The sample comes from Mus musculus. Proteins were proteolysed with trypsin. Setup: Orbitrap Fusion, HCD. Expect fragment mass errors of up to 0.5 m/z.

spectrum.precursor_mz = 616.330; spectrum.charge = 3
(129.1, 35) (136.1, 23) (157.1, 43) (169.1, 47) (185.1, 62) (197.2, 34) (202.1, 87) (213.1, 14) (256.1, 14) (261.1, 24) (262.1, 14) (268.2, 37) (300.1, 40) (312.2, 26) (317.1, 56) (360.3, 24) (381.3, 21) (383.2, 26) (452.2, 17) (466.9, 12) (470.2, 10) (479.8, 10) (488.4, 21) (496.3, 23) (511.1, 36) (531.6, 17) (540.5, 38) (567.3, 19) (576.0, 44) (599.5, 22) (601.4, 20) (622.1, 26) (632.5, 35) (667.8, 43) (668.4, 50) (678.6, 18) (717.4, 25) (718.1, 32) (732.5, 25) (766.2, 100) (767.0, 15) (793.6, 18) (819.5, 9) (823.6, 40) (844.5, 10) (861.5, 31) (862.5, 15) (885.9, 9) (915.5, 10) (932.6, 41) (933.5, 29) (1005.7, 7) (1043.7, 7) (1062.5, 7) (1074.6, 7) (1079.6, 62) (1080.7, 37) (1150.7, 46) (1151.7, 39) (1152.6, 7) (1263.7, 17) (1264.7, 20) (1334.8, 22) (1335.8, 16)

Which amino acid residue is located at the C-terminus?
Lysine, K.

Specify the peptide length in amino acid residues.
It contains 17 residues.

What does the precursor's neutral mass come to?
With 1.00728 as the proton mass, (m/z − 1.00728) × 3 = 1845.968 Da.

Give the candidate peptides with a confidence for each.
SNDPVALAFAEMLKVNK
Reliability: almost certain
Lower-ranked matches: none close

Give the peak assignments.
261.1 is y2+; 360.3 is y3+; 488.4 is y4+; 601.4 is y5+; 732.5 is y6+; 861.5 is y7+; 932.6 is y8+; 466.9 is y8++; 1079.6 is y9+; 540.5 is y9++; 1150.7 is y10+; 576.0 is y10++; 1263.7 is y11+; 632.5 is y11++; 1334.8 is y12+; 667.8 is y12++; 717.4 is y13++; 766.2 is y14++; 511.1 is y14+++; 823.6 is y15++; 202.1 is b2+; 317.1 is b3+; 915.5 is b9+; 129.1 is y1-H2O+; 470.2 is y4-H2O+; 844.5 is y7-NH3+; 1062.5 is y9-NH3+; 185.1 is b2-NH3+; 300.1 is b3-NH3+; 496.3 is b5-NH3+; 567.3 is b6-NH3+; 862.5 is y7+ 13C; 933.5 is y8+ 13C; 1080.7 is y9+ 13C; 1151.7 is y10+ 13C; 1335.8 is y12+ 13C

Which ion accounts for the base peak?
m/z 766.2 corresponds to y14++, i.e. the last 14 residues (PVALAFAEMLKVNK), charge 2+.